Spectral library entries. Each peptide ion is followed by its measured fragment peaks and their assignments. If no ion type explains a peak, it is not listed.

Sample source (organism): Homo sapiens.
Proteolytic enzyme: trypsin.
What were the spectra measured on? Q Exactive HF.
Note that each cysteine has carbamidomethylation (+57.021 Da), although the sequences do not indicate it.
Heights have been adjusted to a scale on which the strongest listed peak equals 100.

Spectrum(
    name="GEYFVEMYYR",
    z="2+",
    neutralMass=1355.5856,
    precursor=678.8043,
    mass=[158.093, 159.077, 175.118, 187.072, 338.183, 350.134, 501.241, 632.288, 761.318, 860.393, 1007.478, 1170.527],
    i=[12.8, 26.6, 41.2, 29.1, 13.2, 39.3, 19.5, 50.1, 84.7, 100.0, 52.4, 20.4],
    ion=["y1-NH3", "a2", "y1", "b2", "y2", "b3", "y3", "y4", "y5", "y6", "y7", "y8"]
)
Assignment confidence: 90%